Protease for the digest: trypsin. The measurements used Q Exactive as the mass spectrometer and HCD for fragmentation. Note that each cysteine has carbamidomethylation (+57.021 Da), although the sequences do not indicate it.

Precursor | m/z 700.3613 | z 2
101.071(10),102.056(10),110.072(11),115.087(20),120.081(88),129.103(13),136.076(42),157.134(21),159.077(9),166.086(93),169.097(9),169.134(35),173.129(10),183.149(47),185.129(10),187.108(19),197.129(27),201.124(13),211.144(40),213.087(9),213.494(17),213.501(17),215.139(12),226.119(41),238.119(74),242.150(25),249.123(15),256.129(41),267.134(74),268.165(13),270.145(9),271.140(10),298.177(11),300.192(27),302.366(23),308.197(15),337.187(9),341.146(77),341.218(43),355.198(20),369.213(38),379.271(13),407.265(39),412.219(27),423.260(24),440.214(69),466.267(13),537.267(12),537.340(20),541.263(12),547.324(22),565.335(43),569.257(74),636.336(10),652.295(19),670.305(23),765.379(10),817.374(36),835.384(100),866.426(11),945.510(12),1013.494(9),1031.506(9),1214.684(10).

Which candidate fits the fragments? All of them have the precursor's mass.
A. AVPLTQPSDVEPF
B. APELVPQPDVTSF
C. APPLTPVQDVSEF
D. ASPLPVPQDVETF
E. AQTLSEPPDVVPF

Best fit: D

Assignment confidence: 0.99
Identified fragments:
| m/z | ion |
|---|---|
| 166.086 | y_1+ |
| 267.134 | y_2+ |
| 835.384 | y_7+ |
| 1031.506 | y_9+ |
| 159.077 | b_2+ |
| 256.129 | b_3+ |
| 369.213 | b_4+ |
| 466.267 | b_5+ |
| 565.335 | b_6+ |
| 249.123 | y_2-H2O+ |
| 817.374 | y_7-H2O+ |
| 1013.494 | y_9-H2O+ |
| 238.119 | b_3-H2O+ |
| 547.324 | b_6-H2O+ |
| 341.218 | a_4+ |
| 537.340 | a_6+ |
| 298.177 | internal-SPL |
| 308.197 | internal-PLP |
| 341.146 | internal-PQD |
| 407.265 | internal-PLPV |
| 440.214 | internal-VPQD |
| 537.267 | internal-PVPQD |
| 569.257 | internal-PQDVE |
| 636.336 | internal-PVPQDV |
| 670.305 | internal-PQDVET |
| 101.071 | imm(Q) |
| 102.056 | imm(E) |
| 120.081 | imm(F) |